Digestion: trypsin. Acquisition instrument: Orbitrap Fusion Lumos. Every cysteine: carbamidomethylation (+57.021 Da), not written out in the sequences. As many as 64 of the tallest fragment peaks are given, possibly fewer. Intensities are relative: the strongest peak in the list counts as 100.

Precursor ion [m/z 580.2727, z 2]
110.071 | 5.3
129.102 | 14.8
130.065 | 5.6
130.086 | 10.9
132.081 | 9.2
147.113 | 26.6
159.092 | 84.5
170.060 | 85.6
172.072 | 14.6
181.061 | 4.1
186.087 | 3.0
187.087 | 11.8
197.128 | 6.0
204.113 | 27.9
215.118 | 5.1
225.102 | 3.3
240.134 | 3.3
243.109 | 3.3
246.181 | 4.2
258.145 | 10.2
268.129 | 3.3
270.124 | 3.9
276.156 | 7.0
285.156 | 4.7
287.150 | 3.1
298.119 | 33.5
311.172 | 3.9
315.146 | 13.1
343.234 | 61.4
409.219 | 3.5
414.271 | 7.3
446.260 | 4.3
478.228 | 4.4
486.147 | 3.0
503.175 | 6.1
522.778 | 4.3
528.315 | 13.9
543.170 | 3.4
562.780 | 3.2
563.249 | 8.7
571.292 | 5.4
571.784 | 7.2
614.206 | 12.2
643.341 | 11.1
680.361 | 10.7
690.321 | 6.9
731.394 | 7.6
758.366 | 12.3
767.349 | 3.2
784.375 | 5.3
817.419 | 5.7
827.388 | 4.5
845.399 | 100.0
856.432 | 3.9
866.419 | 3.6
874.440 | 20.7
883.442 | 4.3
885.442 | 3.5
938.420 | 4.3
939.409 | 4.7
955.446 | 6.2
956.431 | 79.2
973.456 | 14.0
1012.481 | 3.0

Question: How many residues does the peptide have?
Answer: 10 amino acid residues.

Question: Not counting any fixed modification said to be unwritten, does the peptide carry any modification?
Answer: Negative.

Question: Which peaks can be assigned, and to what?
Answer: y1 +K = 147.11 | y2 +V = 246.18 | y3 +P = 343.23 | y4 +A = 414.27 | y5 +N = 528.32 | y6 +D = 643.34 | y7 +D = 758.37 | y8 +S = 845.40 | y9 +Q = 973.46 | b2 +WQ = 315.15 | y1-H2O = 129.10 | y1-NH3 = 130.09 | y8-H2O = 827.39 | y9-H2O = 955.45 | y9-NH3 = 956.43 | y9-H2O^2+ = 478.23 | b2-NH3 = 298.12 | a2 = 287.15 | internal-NA = 186.09 | internal-PV = 197.13 | immonium W = 159.09

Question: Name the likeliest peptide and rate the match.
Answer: WQSDDNAPVK
How sure: secure, 99%
Probably mixed in: NGLGHTGFVEK (2+), giving b2 = 172.07 | y2 = 276.16 | b3 = 285.16 | y6 = 680.36 | b8 = 784.38 | y7 = 817.42 | y8 = 874.44 | b9 = 883.44 | b10 = 1012.48